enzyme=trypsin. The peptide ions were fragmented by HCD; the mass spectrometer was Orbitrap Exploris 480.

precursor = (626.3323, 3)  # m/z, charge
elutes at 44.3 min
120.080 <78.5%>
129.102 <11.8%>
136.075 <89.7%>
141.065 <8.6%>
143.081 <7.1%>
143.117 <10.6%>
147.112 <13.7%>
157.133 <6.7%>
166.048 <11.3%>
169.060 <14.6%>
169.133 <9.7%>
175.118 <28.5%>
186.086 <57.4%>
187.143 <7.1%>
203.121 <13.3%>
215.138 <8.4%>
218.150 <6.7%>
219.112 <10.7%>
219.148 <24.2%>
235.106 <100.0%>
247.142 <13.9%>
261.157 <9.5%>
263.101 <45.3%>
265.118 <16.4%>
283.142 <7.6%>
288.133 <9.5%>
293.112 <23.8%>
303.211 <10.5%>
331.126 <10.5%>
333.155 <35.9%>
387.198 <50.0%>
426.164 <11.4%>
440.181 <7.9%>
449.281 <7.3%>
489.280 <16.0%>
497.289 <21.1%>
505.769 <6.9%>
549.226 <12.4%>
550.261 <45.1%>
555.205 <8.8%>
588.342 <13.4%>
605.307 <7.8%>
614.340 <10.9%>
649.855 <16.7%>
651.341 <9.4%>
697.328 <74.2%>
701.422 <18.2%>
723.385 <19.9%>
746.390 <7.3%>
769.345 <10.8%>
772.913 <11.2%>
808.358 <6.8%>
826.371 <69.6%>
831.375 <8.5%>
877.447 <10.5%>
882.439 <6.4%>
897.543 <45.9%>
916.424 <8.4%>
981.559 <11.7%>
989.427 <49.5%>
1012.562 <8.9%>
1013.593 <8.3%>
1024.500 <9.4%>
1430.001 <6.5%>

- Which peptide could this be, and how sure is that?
  #1 ANFVFASQDPVLVADRK (confidence 0.99)

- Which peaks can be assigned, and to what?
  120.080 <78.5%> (imm. F)
129.102 <11.8%> (y1-H2O)
136.075 <89.7%> (n/a)
141.065 <8.6%> (n/a)
143.081 <7.1%> (n/a)
143.117 <10.6%> (n/a)
147.112 <13.7%> (y1)
157.133 <6.7%> (n/a)
166.048 <11.3%> (n/a)
169.060 <14.6%> (b2-NH3)
169.133 <9.7%> (n/a)
175.118 <28.5%> (n/a)
186.086 <57.4%> (b2)
187.143 <7.1%> (n/a)
203.121 <13.3%> (n/a)
215.138 <8.4%> (n/a)
218.150 <6.7%> (n/a)
219.112 <10.7%> (n/a)
219.148 <24.2%> (n/a)
235.106 <100.0%> (n/a)
247.142 <13.9%> (n/a)
261.157 <9.5%> (n/a)
263.101 <45.3%> (n/a)
265.118 <16.4%> (n/a)
283.142 <7.6%> (n/a)
288.133 <9.5%> (n/a)
293.112 <23.8%> (n/a)
303.211 <10.5%> (y2)
331.126 <10.5%> (n/a)
333.155 <35.9%> (b3)
387.198 <50.0%> (n/a)
426.164 <11.4%> (n/a)
440.181 <7.9%> (n/a)
449.281 <7.3%> (y8++)
489.280 <16.0%> (y4)
497.289 <21.1%> (n/a)
505.769 <6.9%> (n/a)
549.226 <12.4%> (n/a)
550.261 <45.1%> (n/a)
555.205 <8.8%> (n/a)
588.342 <13.4%> (y5)
605.307 <7.8%> (n/a)
614.340 <10.9%> (y11++)
649.855 <16.7%> (y12++)
651.341 <9.4%> (n/a)
697.328 <74.2%> (n/a)
701.422 <18.2%> (y6)
723.385 <19.9%> (y13++)
746.390 <7.3%> (n/a)
769.345 <10.8%> (n/a)
772.913 <11.2%> (y14++)
808.358 <6.8%> (n/a)
826.371 <69.6%> (n/a)
831.375 <8.5%> (n/a)
877.447 <10.5%> (n/a)
882.439 <6.4%> (n/a)
897.543 <45.9%> (y8)
916.424 <8.4%> (n/a)
981.559 <11.7%> (n/a)
989.427 <49.5%> (n/a)
1012.562 <8.9%> (y9)
1013.593 <8.3%> (n/a)
1024.500 <9.4%> (n/a)
1430.001 <6.5%> (n/a)

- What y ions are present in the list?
  y1, y2, y4, y5, y6, y8, y9, y11, y12, y13 and y14.

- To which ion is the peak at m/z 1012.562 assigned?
  m/z 1012.562 represents y9, namely the last 9 residues (DPVLVADRK), charge 1+.